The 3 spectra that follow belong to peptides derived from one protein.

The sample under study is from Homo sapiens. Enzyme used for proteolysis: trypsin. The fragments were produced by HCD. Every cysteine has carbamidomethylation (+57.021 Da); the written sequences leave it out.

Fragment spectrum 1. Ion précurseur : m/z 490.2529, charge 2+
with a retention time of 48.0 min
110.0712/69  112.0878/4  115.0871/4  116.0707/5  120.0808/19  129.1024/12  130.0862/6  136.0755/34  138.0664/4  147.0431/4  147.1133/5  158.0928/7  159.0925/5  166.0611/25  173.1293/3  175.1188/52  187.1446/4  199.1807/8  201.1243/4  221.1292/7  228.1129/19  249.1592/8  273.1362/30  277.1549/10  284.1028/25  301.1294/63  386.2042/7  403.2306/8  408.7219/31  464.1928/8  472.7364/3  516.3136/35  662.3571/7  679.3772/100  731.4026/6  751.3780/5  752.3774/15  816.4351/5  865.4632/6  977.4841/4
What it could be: {"YHYLLDR": "confident"}
Peak labels: 110.0712: imm H, 112.0878: imm R-NH3, 136.0755: imm Y, 158.0928: y1-NH3, 175.1188: y1, 249.1592: internal YL-CO, 273.1362: a2, 277.1549: internal YL, 301.1294: b2, 386.2042: y3-NH3, 403.2306: y3, 408.7219: y6^2+, 464.1928: b3, 516.3136: y4, 662.3571: y5-NH3, 679.3772: y5, 816.4351: y6

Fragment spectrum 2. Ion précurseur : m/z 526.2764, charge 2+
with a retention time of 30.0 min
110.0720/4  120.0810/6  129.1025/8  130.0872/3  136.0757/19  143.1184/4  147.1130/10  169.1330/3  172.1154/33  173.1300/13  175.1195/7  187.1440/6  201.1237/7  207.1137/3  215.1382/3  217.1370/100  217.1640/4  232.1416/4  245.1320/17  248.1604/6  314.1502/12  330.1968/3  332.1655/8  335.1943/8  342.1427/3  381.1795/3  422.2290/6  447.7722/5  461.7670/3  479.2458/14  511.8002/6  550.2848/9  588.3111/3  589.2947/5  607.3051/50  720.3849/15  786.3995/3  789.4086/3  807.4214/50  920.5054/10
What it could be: {"MLSLGAGSSTK": "confident"}
Peak labels: 129.1025: y1-H2O, 130.0872: y1-NH3, 147.1130: y1, 173.1300: internal LS-CO, 201.1237: internal LS, 217.1370: a2, 245.1320: b2, 248.1604: y2, 314.1502: b3-H2O, 332.1655: b3, 335.1943: y3, 422.2290: y4, 479.2458: y5, 550.2848: y6, 589.2947: y7-H2O, 607.3051: y7, 720.3849: y8, 789.4086: y9-H2O, 807.4214: y9, 920.5054: y10

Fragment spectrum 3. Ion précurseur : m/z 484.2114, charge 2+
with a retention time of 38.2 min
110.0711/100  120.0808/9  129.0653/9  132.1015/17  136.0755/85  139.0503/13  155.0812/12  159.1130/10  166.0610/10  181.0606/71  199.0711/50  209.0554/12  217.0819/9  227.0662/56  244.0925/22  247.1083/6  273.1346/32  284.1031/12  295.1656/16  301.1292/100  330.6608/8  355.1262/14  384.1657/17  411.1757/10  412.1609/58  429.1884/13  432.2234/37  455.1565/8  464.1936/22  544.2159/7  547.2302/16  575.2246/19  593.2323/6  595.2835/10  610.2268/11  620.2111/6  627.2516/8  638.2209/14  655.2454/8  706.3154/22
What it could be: {"EDQYHYL": "confident"}
Peak labels: 110.0711: imm H, 132.1015: y1, 136.0755: imm Y, 217.0819: a2, 227.0662: b2-H2O, 295.1656: y2, 355.1262: b3-H2O, 411.1757: y6-NH3^2+, 429.1884: internal QYH, 432.2234: y3, 464.1936: internal YHY, 544.2159: internal DQYH, 595.2835: y4, 655.2454: b5-H2O, 706.3154: y5-NH3

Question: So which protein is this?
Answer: Plasma serine protease inhibitor (SERPINA5, P05154).

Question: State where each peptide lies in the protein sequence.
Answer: MLSLGAGSSTK (78-88), EDQYHYL (239-245), YHYLLDR (242-248).

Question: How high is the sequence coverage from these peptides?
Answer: The coverage comes to 21 of 406 residues, or 5%.